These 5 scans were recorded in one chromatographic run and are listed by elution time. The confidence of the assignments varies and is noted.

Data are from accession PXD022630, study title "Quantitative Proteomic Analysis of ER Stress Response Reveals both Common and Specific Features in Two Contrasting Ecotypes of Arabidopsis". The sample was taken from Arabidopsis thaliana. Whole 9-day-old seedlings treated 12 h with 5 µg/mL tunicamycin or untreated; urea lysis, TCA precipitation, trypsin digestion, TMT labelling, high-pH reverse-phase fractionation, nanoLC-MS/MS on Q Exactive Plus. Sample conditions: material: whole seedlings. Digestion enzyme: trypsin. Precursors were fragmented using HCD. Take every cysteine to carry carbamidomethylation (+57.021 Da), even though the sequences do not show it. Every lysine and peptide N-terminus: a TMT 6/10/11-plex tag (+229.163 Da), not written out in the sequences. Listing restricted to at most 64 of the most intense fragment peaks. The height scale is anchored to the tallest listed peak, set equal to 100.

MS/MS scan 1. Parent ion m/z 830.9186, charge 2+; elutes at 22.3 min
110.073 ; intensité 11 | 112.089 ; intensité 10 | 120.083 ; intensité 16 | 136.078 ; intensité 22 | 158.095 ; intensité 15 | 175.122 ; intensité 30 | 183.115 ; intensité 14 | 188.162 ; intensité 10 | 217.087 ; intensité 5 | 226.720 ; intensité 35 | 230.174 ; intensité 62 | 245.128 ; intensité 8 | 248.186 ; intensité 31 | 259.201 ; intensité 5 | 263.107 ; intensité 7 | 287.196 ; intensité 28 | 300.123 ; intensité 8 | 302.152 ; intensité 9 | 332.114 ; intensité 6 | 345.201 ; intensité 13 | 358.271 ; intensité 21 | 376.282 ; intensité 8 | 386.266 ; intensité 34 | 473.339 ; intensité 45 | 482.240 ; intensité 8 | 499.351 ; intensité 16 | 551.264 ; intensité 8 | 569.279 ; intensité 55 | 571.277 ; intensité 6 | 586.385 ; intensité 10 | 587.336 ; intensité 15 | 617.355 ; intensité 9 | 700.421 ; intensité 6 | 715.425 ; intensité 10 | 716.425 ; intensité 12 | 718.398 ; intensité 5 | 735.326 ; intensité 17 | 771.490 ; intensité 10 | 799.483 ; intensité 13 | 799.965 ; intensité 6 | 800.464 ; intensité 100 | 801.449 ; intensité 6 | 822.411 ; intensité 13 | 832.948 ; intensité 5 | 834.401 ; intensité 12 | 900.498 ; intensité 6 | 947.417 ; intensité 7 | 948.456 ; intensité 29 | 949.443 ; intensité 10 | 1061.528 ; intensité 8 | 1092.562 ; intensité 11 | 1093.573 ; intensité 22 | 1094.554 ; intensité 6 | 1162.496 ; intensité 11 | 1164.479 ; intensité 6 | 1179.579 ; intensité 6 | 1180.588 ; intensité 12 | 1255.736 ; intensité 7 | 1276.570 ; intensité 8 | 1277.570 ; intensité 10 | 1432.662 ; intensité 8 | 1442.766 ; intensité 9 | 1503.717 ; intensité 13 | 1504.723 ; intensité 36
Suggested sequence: GVISEDFN(deam)SYGSR [99%]
Share of listed intensity explained: 41%
Matched peaks:
110.073 ; intensité 11 (unassigned) | 112.089 ; intensité 10 (imm. R-NH3) | 120.083 ; intensité 16 (imm. F) | 136.078 ; intensité 22 (imm. Y) | 158.095 ; intensité 15 (y1-NH3) | 175.122 ; intensité 30 (y1) | 183.115 ; intensité 14 (unassigned) | 188.162 ; intensité 10 (unassigned) | 217.087 ; intensité 5 (unassigned) | 226.720 ; intensité 35 (unassigned) | 230.174 ; intensité 62 (whole tag) | 245.128 ; intensité 8 (y2-NH3) | 248.186 ; intensité 31 (unassigned) | 259.201 ; intensité 5 (a1) | 263.107 ; intensité 7 (unassigned) | 287.196 ; intensité 28 (b1) | 300.123 ; intensité 8 (unassigned) | 302.152 ; intensité 9 (y3-NH3) | 332.114 ; intensité 6 (SED internal) | 345.201 ; intensité 13 (unassigned) | 358.271 ; intensité 21 (a2) | 376.282 ; intensité 8 (unassigned) | 386.266 ; intensité 34 (b2) | 473.339 ; intensité 45 (unassigned) | 482.240 ; intensité 8 (y4) | 499.351 ; intensité 16 (b3) | 551.264 ; intensité 8 (y5-H2O) | 569.279 ; intensité 55 (y5) | 571.277 ; intensité 6 (unassigned) | 586.385 ; intensité 10 (b4) | 587.336 ; intensité 15 (unassigned) | 617.355 ; intensité 9 (unassigned) | 700.421 ; intensité 6 (unassigned) | 715.425 ; intensité 10 (b5) | 716.425 ; intensité 12 (unassigned) | 718.398 ; intensité 5 (unassigned) | 735.326 ; intensité 17 (unassigned) | 771.490 ; intensité 10 (unassigned) | 799.483 ; intensité 13 (unassigned) | 799.965 ; intensité 6 (unassigned) | 800.464 ; intensité 100 (unassigned) | 801.449 ; intensité 6 (unassigned) | 822.411 ; intensité 13 (prec-NH3^2) | 832.948 ; intensité 5 (unassigned) | 834.401 ; intensité 12 (unassigned) | 900.498 ; intensité 6 (unassigned) | 947.417 ; intensité 7 (unassigned) | 948.456 ; intensité 29 (unassigned) | 949.443 ; intensité 10 (unassigned) | 1061.528 ; intensité 8 (unassigned) | 1092.562 ; intensité 11 (b8) | 1093.573 ; intensité 22 (unassigned) | 1094.554 ; intensité 6 (unassigned) | 1162.496 ; intensité 11 (y10) | 1164.479 ; intensité 6 (unassigned) | 1179.579 ; intensité 6 (b9) | 1180.588 ; intensité 12 (unassigned) | 1255.736 ; intensité 7 (unassigned) | 1276.570 ; intensité 8 (unassigned) | 1277.570 ; intensité 10 (unassigned) | 1432.662 ; intensité 8 (unassigned) | 1442.766 ; intensité 9 (unassigned) | 1503.717 ; intensité 13 (unassigned) | 1504.723 ; intensité 36 (unassigned)

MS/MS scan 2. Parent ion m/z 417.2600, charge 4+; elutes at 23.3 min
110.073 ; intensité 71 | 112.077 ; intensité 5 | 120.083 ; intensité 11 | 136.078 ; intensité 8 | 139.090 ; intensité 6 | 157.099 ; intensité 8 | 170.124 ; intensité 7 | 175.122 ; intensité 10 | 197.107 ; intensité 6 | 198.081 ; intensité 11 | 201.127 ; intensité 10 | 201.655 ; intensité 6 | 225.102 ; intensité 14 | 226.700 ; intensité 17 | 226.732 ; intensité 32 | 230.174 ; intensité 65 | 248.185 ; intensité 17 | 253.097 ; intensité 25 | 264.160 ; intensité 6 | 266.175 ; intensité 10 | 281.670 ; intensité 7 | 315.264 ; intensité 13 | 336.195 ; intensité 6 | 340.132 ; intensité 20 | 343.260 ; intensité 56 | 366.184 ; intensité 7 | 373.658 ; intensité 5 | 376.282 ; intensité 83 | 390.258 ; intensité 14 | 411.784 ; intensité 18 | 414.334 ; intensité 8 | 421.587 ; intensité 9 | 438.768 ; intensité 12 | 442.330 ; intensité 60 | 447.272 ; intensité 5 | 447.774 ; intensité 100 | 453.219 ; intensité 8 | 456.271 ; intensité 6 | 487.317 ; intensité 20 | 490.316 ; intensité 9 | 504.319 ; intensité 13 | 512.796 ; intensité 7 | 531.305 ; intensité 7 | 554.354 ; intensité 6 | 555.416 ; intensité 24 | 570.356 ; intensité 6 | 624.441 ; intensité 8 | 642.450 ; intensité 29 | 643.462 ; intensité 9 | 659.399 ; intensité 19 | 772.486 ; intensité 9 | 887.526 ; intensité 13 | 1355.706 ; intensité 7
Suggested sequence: LVLSHDLATE(-h2o)K [55%]; or LVLSHDLAT(-h2o)EK [35%]
The site of the modification is ambiguous.
Matched peaks for the first candidate:
110.073 ; intensité 71 (imm. H) | 112.077 ; intensité 5 (unassigned) | 120.083 ; intensité 11 (unassigned) | 136.078 ; intensité 8 (unassigned) | 139.090 ; intensité 6 (unassigned) | 157.099 ; intensité 8 (unassigned) | 170.124 ; intensité 7 (unassigned) | 175.122 ; intensité 10 (unassigned) | 197.107 ; intensité 6 (SH-CO internal) | 198.081 ; intensité 11 (unassigned) | 201.127 ; intensité 10 (LS internal) | 201.655 ; intensité 6 (unassigned) | 225.102 ; intensité 14 (SH internal) | 226.700 ; intensité 17 (unassigned) | 226.732 ; intensité 32 (unassigned) | 230.174 ; intensité 65 (whole tag) | 248.185 ; intensité 17 (unassigned) | 253.097 ; intensité 25 (HD internal) | 264.160 ; intensité 6 (unassigned) | 266.175 ; intensité 10 (unassigned) | 281.670 ; intensité 7 (unassigned) | 315.264 ; intensité 13 (a1) | 336.195 ; intensité 6 (unassigned) | 340.132 ; intensité 20 (SHD internal) | 343.260 ; intensité 56 (b1) | 366.184 ; intensité 7 (HDL internal) | 373.658 ; intensité 5 (unassigned) | 376.282 ; intensité 83 (y1) | 390.258 ; intensité 14 (b5^2) | 411.784 ; intensité 18 (unassigned) | 414.334 ; intensité 8 (a2) | 421.587 ; intensité 9 (unassigned) | 438.768 ; intensité 12 (b6-H2O^2) | 442.330 ; intensité 60 (b2) | 447.272 ; intensité 5 (unassigned) | 447.774 ; intensité 100 (b6^2) | 453.219 ; intensité 8 (LSHD internal) | 456.271 ; intensité 6 (unassigned) | 487.317 ; intensité 20 (y2) | 490.316 ; intensité 9 (unassigned) | 504.319 ; intensité 13 (b7^2) | 512.796 ; intensité 7 (y7^2) | 531.305 ; intensité 7 (unassigned) | 554.354 ; intensité 6 (unassigned) | 555.416 ; intensité 24 (b3) | 570.356 ; intensité 6 (y3-H2O) | 624.441 ; intensité 8 (b4-H2O) | 642.450 ; intensité 29 (b4) | 643.462 ; intensité 9 (b4 13C) | 659.399 ; intensité 19 (y4) | 772.486 ; intensité 9 (y5) | 887.526 ; intensité 13 (y6) | 1355.706 ; intensité 7 (unassigned)

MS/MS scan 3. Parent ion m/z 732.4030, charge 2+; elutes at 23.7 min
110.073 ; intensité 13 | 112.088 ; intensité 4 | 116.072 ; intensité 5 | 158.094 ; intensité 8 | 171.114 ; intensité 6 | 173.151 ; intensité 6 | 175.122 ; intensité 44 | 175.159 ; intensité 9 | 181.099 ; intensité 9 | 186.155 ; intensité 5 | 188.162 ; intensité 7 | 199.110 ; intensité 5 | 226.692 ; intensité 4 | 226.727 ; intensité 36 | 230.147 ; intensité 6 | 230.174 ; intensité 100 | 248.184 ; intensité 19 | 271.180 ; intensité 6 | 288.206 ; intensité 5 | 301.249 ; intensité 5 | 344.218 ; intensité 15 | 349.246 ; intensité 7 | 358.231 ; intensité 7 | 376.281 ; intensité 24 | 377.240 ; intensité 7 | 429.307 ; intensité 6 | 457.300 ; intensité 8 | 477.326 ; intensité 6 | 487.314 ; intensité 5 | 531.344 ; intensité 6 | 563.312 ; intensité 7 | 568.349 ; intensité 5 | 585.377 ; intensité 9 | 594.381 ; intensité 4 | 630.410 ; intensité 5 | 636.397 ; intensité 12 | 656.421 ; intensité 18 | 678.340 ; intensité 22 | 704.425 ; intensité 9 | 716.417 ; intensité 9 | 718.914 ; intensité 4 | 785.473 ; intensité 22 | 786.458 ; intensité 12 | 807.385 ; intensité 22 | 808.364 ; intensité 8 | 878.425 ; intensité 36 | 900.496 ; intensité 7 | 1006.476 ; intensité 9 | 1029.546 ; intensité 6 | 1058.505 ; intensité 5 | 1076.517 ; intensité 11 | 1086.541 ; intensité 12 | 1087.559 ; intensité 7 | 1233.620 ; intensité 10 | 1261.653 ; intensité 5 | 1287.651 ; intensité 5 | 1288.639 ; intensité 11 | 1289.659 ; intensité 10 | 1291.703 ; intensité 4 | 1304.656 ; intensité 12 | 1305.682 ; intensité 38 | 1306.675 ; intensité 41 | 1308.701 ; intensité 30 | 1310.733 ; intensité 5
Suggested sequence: FGEDEAPTVLR at M+1 [99%]
Share of listed intensity explained: 48%
Matched peaks:
110.073 ; intensité 13 (unassigned) | 112.088 ; intensité 4 (imm. R-NH3) | 116.072 ; intensité 5 (unassigned) | 158.094 ; intensité 8 (y1-NH3) | 171.114 ; intensité 6 (unassigned) | 173.151 ; intensité 6 (unassigned) | 175.122 ; intensité 44 (y1) | 175.159 ; intensité 9 (unassigned) | 181.099 ; intensité 9 (unassigned) | 186.155 ; intensité 5 (unassigned) | 188.162 ; intensité 7 (unassigned) | 199.110 ; intensité 5 (unassigned) | 226.692 ; intensité 4 (unassigned) | 226.727 ; intensité 36 (unassigned) | 230.147 ; intensité 6 (unassigned) | 230.174 ; intensité 100 (whole tag) | 248.184 ; intensité 19 (unassigned) | 271.180 ; intensité 6 (y2-NH3) | 288.206 ; intensité 5 (y2) | 301.249 ; intensité 5 (unassigned) | 344.218 ; intensité 15 (unassigned) | 349.246 ; intensité 7 (a1) | 358.231 ; intensité 7 (unassigned) | 376.281 ; intensité 24 (unassigned) | 377.240 ; intensité 7 (b1) | 429.307 ; intensité 6 (unassigned) | 457.300 ; intensité 8 (unassigned) | 477.326 ; intensité 6 (unassigned) | 487.314 ; intensité 5 (unassigned) | 531.344 ; intensité 6 (unassigned) | 563.312 ; intensité 7 (b3) | 568.349 ; intensité 5 (y5-NH3) | 585.377 ; intensité 9 (y5) | 594.381 ; intensité 4 (unassigned) | 630.410 ; intensité 5 (unassigned) | 636.397 ; intensité 12 (unassigned) | 656.421 ; intensité 18 (y6) | 678.340 ; intensité 22 (b4) | 704.425 ; intensité 9 (unassigned) | 716.417 ; intensité 9 (unassigned) | 718.914 ; intensité 4 (unassigned) | 785.473 ; intensité 22 (y7) | 786.458 ; intensité 12 (unassigned) | 807.385 ; intensité 22 (b5) | 808.364 ; intensité 8 (unassigned) | 878.425 ; intensité 36 (b6) | 900.496 ; intensité 7 (y8) | 1006.476 ; intensité 9 (unassigned) | 1029.546 ; intensité 6 (y9) | 1058.505 ; intensité 5 (b8-H2O) | 1076.517 ; intensité 11 (b8) | 1086.541 ; intensité 12 (y10) | 1087.559 ; intensité 7 (y10 13C) | 1233.620 ; intensité 10 (unassigned) | 1261.653 ; intensité 5 (unassigned) | 1287.651 ; intensité 5 (unassigned) | 1288.639 ; intensité 11 (b10) | 1289.659 ; intensité 10 (b10 13C) | 1291.703 ; intensité 4 (unassigned) | 1304.656 ; intensité 12 (unassigned) | 1305.682 ; intensité 38 (unassigned) | 1306.675 ; intensité 41 (unassigned) | 1308.701 ; intensité 30 (unassigned) | 1310.733 ; intensité 5 (unassigned)

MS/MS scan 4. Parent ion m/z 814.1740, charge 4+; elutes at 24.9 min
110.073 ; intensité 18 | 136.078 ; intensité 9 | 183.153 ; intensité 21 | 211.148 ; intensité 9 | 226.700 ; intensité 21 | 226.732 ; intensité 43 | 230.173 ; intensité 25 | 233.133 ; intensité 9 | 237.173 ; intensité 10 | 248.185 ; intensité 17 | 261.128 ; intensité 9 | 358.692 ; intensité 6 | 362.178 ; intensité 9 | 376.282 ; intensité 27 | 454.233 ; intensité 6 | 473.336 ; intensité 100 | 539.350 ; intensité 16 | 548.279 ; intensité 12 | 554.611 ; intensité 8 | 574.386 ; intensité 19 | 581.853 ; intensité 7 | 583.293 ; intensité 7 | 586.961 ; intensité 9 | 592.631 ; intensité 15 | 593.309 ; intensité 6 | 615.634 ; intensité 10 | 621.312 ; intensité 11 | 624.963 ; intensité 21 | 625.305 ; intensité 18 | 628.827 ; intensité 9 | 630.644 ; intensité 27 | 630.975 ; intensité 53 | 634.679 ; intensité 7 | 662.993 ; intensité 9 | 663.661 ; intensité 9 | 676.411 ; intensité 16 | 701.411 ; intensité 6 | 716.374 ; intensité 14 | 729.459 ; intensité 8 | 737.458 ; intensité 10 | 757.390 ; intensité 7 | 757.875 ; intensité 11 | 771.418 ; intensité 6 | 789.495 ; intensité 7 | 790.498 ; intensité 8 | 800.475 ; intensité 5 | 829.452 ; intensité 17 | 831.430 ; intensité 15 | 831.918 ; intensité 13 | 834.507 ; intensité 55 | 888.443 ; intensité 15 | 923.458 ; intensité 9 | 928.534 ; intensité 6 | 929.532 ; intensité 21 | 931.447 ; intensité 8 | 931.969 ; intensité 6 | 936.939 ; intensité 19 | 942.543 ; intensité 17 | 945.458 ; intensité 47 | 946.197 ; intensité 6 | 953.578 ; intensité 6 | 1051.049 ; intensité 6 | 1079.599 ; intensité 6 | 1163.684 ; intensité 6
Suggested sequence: GTCPALIHTHDNDNNPLMSTPYTPK at M+1 [98%]
Share of listed intensity explained: 60%
Matched peaks:
110.073 ; intensité 18 (imm. H) | 136.078 ; intensité 9 (imm. Y) | 183.153 ; intensité 21 (PL-CO internal) | 211.148 ; intensité 9 (PL internal) | 226.700 ; intensité 21 (unassigned) | 226.732 ; intensité 43 (unassigned) | 230.173 ; intensité 25 (whole tag) | 233.133 ; intensité 9 (PY-CO internal) | 237.173 ; intensité 10 (y2^2) | 248.185 ; intensité 17 (unassigned) | 261.128 ; intensité 9 (PY internal) | 358.692 ; intensité 6 (unassigned) | 362.178 ; intensité 9 (TPY internal) | 376.282 ; intensité 27 (y1) | 454.233 ; intensité 6 (unassigned) | 473.336 ; intensité 100 (y2) | 539.350 ; intensité 16 (unassigned) | 548.279 ; intensité 12 (b3) | 554.611 ; intensité 8 (b13^3) | 574.386 ; intensité 19 (y3) | 581.853 ; intensité 7 (unassigned) | 583.293 ; intensité 7 (unassigned) | 586.961 ; intensité 9 (unassigned) | 592.631 ; intensité 15 (b14^3) | 593.309 ; intensité 6 (unassigned) | 615.634 ; intensité 10 (unassigned) | 621.312 ; intensité 11 (unassigned) | 624.963 ; intensité 21 (unassigned) | 625.305 ; intensité 18 (unassigned) | 628.827 ; intensité 9 (unassigned) | 630.644 ; intensité 27 (b15^3) | 630.975 ; intensité 53 (b15^3 13C) | 634.679 ; intensité 7 (unassigned) | 662.993 ; intensité 9 (b16^3) | 663.661 ; intensité 9 (unassigned) | 676.411 ; intensité 16 (unassigned) | 701.411 ; intensité 6 (unassigned) | 716.374 ; intensité 14 (b5) | 729.459 ; intensité 8 (unassigned) | 737.458 ; intensité 10 (y4) | 757.390 ; intensité 7 (unassigned) | 757.875 ; intensité 11 (unassigned) | 771.418 ; intensité 6 (unassigned) | 789.495 ; intensité 7 (unassigned) | 790.498 ; intensité 8 (unassigned) | 800.475 ; intensité 5 (unassigned) | 829.452 ; intensité 17 (b6) | 831.430 ; intensité 15 (unassigned) | 831.918 ; intensité 13 (unassigned) | 834.507 ; intensité 55 (y5) | 888.443 ; intensité 15 (b14^2) | 923.458 ; intensité 9 (unassigned) | 928.534 ; intensité 6 (unassigned) | 929.532 ; intensité 21 (unassigned) | 931.447 ; intensité 8 (unassigned) | 931.969 ; intensité 6 (unassigned) | 936.939 ; intensité 19 (b15-NH3^2) | 942.543 ; intensité 17 (b7) | 945.458 ; intensité 47 (b15^2) | 946.197 ; intensité 6 (unassigned) | 953.578 ; intensité 6 (unassigned) | 1051.049 ; intensité 6 (unassigned) | 1079.599 ; intensité 6 (b8) | 1163.684 ; intensité 6 (unassigned)

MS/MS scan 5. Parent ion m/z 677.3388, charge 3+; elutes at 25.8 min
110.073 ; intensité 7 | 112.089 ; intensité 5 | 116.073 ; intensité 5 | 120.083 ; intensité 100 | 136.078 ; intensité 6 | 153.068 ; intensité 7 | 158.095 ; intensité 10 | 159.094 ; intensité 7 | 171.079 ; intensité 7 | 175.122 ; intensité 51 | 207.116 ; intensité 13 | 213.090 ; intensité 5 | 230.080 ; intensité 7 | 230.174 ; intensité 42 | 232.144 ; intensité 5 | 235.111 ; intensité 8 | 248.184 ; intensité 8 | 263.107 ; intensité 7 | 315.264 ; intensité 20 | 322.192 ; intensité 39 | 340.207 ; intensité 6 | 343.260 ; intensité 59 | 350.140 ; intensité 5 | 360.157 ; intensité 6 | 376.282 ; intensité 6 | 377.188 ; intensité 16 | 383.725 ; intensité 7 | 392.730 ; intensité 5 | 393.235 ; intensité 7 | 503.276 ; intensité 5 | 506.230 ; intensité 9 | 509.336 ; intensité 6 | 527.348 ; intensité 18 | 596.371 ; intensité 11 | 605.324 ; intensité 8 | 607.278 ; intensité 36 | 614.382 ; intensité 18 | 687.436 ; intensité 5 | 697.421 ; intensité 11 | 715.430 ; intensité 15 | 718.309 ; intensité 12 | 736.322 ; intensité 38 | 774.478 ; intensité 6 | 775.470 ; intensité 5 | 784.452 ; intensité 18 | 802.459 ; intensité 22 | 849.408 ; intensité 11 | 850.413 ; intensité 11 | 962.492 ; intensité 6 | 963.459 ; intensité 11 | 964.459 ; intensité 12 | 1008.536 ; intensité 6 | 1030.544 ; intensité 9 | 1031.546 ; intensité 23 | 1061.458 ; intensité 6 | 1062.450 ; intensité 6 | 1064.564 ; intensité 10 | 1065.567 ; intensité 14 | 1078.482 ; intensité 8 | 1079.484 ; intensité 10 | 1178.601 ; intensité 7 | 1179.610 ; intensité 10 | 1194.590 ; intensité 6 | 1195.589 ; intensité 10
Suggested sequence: IPSSTSFDN(deam)LETESDR at M+2 [45%]; or IPSSTSFDNLETESDR at M+3 [45%]
A deamidated peptide is hard to tell from a heavier isotope of the unmodified one.
Matched peaks for the first candidate:
110.073 ; intensité 7 (unassigned) | 112.089 ; intensité 5 (imm. R-NH3) | 116.073 ; intensité 5 (unassigned) | 120.083 ; intensité 100 (imm. F) | 136.078 ; intensité 6 (unassigned) | 153.068 ; intensité 7 (unassigned) | 158.095 ; intensité 10 (y1-NH3) | 159.094 ; intensité 7 (unassigned) | 171.079 ; intensité 7 (unassigned) | 175.122 ; intensité 51 (y1) | 207.116 ; intensité 13 (SF-CO internal) | 213.090 ; intensité 5 (unassigned) | 230.080 ; intensité 7 (unassigned) | 230.174 ; intensité 42 (whole tag) | 232.144 ; intensité 5 (unassigned) | 235.111 ; intensité 8 (SF internal) | 248.184 ; intensité 8 (unassigned) | 263.107 ; intensité 7 (FD internal) | 315.264 ; intensité 20 (a1) | 322.192 ; intensité 39 (unassigned) | 340.207 ; intensité 6 (unassigned) | 343.260 ; intensité 59 (b1) | 350.140 ; intensité 5 (SFD internal) | 360.157 ; intensité 6 (y3-NH3) | 376.282 ; intensité 6 (unassigned) | 377.188 ; intensité 16 (y3) | 383.725 ; intensité 7 (unassigned) | 392.730 ; intensité 5 (unassigned) | 393.235 ; intensité 7 (unassigned) | 503.276 ; intensité 5 (unassigned) | 506.230 ; intensité 9 (y4) | 509.336 ; intensité 6 (b3-H2O) | 527.348 ; intensité 18 (b3) | 596.371 ; intensité 11 (b4-H2O) | 605.324 ; intensité 8 (unassigned) | 607.278 ; intensité 36 (y5) | 614.382 ; intensité 18 (b4) | 687.436 ; intensité 5 (a5) | 697.421 ; intensité 11 (b5-H2O) | 715.430 ; intensité 15 (b5) | 718.309 ; intensité 12 (y6-H2O) | 736.322 ; intensité 38 (y6) | 774.478 ; intensité 6 (a6) | 775.470 ; intensité 5 (a6 13C) | 784.452 ; intensité 18 (b6-H2O) | 802.459 ; intensité 22 (b6) | 849.408 ; intensité 11 (y7) | 850.413 ; intensité 11 (y7 13C) | 962.492 ; intensité 6 (unassigned) | 963.459 ; intensité 11 (unassigned) | 964.459 ; intensité 12 (unassigned) | 1008.536 ; intensité 6 (unassigned) | 1030.544 ; intensité 9 (unassigned) | 1031.546 ; intensité 23 (unassigned) | 1061.458 ; intensité 6 (y9-H2O) | 1062.450 ; intensité 6 (y9-NH3) | 1064.564 ; intensité 10 (b8) | 1065.567 ; intensité 14 (b8 13C) | 1078.482 ; intensité 8 (unassigned) | 1079.484 ; intensité 10 (unassigned) | 1178.601 ; intensité 7 (unassigned) | 1179.610 ; intensité 10 (unassigned) | 1194.590 ; intensité 6 (unassigned) | 1195.589 ; intensité 10 (unassigned)